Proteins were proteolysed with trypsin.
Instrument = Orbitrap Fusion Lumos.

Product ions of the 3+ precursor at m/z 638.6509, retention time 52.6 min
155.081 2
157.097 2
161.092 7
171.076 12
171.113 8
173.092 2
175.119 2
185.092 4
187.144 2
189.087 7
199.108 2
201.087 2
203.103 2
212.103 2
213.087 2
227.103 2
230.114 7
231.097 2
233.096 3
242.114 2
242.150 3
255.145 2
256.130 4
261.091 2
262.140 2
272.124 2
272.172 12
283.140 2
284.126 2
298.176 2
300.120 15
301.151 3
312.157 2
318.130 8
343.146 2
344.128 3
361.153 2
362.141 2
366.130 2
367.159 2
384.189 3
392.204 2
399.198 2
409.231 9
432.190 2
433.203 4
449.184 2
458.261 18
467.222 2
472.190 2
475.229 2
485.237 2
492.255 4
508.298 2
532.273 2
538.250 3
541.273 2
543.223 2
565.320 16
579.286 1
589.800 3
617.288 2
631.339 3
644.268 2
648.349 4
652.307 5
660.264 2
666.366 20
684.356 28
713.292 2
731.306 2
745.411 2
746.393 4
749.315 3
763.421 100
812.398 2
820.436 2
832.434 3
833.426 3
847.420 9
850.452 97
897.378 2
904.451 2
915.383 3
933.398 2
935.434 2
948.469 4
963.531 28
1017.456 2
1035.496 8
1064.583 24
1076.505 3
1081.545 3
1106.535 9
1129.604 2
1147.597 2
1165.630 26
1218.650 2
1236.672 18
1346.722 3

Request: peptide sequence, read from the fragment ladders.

Precursor record: m/z 638.6509 | charge 3+ | neutral mass 1912.931 Da.

We read the y series from the C-terminus, starting from water plus a proton (19.018):
y1 175.119: +156.101 = R
y2 272.172: +97.053 = P
y3 409.231: +137.059 = H
y4 508.298: +99.067 = V
y5 565.320: +57.022 = G
y6 666.366: +101.046 = T
y7 763.421: +97.055 = P
y8 850.452: +87.031 = S
y9 963.531: +113.079 = L/I
y10 1064.583: +101.052 = T
y11 1165.630: +101.047 = T
y12 1236.672: +71.042 = A
Last y ion to MH+: 677.27 = a stretch of undetermined residues

b series, read from the N-terminus, beginning at a proton (1.007):
b2 189.087: +188.080 = possibly G + M, or S + T
b3 318.130: +129.043 = E
b ion 749.315: +431.185 = a stretch of undetermined residues

Given the precursor mass, the b ion at 318.130 and the y ion at 1236.672 break bonds that are 360.14 apart: a stretch of undetermined residues

That gives (188.080 Da)E(360.14 Da)ATTLSPTGVHPR; these steps do not settle the rest. L = Leu or Ile.

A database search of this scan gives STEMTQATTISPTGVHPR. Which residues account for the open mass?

188.080 Da is ST, whose residues add up to 188.080.
360.14 Da is MTQ, whose residues add up to 360.147.
The whole peptide comes to 1912.931 Da, against 1912.931 measured.

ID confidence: near certain, 99%
Annotation: y7 763.421 | y8 850.452 | y9 963.531 | y11 1165.630 | y10 1064.583 | y6 666.366 | y12 1236.672 | y5 565.320 | b3-H2O 300.120 | y2 272.172 | b2-H2O 171.076 | y3 409.231 | b3 318.130 | int PT-CO 171.113 | a2 161.092 | int TQ 230.114 | b2 189.087 | int SP 185.092 | y7-NH3 746.393 | int PTGVH 492.255 | int PTG 256.130 | y8-NH3 833.426 | y13-H2O 1346.722 | int TQA 301.151 | int MT 233.096 | int TEM-H2O 344.128 | b7 749.315 | y8-H2O 832.434 | y12-H2O 1218.650 | y7-H2O 745.411 | int MTQ 361.153 | int AT 173.092 | b9-H2O 933.398 | b6-H2O 660.264 | int TQA-H2O 283.140 | int TE-H2O 213.087 | int TE 231.097 | int EM 261.091 | y4 508.298 | int TEM 362.141 | y1 175.119 | int AT-H2O 155.081 | int TQ-H2O 212.103 | int TT 203.103 | int ISP 298.176 | int MTQA 432.190 | y3-NH3 392.204 | b7-H2O 731.306 | int PT 199.108 | int GV 157.097 | y2-NH3 255.145